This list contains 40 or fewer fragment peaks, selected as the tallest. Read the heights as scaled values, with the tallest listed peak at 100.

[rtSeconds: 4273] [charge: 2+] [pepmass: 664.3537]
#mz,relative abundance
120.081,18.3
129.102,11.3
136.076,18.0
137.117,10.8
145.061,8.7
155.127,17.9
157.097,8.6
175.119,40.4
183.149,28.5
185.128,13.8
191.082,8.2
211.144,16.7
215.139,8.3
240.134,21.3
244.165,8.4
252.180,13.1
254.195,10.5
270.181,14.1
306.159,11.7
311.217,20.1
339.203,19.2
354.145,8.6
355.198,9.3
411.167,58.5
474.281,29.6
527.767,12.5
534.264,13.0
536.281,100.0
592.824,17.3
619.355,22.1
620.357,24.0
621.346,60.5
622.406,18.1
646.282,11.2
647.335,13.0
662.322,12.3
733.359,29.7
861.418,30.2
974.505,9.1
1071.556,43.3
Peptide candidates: {"[Acetyl]-TLPIQAQSQGSR": 0.99}
Modifications: acetylation on the N-terminus
Precursor mass error: +2.8 ppm
Bond coverage: 8 of 11
Protein: Beta/gamma crystallin domain-containing protein 1 (CRYBG1, Q9Y4K1)
Position in protein: 1037-1048
Organism: Homo sapiens
Order not fixed by the main ion series: S8-S11
What each peak is:
175.119  y1
534.264  y5
662.322  y6
733.359  y7
861.418  y8
974.505  y9
1071.556  y10
536.281  y10++
592.824  y11++
527.767  y10-NH3++
339.203  int PIQ

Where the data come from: Sample species: Homo sapiens. For digestion, trypsin was used. The peptide ions were fragmented by HCD.